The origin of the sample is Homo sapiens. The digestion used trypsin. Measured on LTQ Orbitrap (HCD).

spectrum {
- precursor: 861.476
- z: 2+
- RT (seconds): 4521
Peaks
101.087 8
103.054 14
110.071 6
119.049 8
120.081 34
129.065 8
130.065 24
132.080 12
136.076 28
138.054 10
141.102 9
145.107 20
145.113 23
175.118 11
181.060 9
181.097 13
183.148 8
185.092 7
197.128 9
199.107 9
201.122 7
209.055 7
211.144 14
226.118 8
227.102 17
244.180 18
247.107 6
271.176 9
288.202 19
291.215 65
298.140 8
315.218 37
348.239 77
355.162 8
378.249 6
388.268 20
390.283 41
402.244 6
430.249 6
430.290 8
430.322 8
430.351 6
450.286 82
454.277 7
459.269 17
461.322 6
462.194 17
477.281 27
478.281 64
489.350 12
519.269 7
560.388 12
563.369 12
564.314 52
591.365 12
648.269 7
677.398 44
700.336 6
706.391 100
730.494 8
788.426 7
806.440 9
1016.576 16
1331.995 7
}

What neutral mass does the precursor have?
With 1.00728 as the proton mass, (m/z − 1.00728) × 2 = 1720.937 Da.

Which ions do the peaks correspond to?
y1: 291.215
y2: 348.239
y3: 477.281
y4: 564.314
y5: 677.398
y6: 806.440
y8: 1016.576
b1: 244.180
b2: 315.218
b3: 478.281
b4: 591.365
b5: 706.391
y3-H2O: 459.269
y6-H2O: 788.426
a3: 450.286
a4: 563.369
internal PL-CO: 183.148
internal LS: 201.122
internal PL: 211.144
imm. Y: 136.076

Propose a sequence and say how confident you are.
[+144.1021]-VAYLDPLELSEGK[+144.1021]
Confidence: secure

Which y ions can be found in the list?
y1, y2, y3, y4, y5, y6 and y8.

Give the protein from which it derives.
Basal cell adhesion molecule (BCAM, P50895), residues 358 to 370.

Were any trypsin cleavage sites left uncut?
No, none.

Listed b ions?
b1, b2, b3, b4 and b5.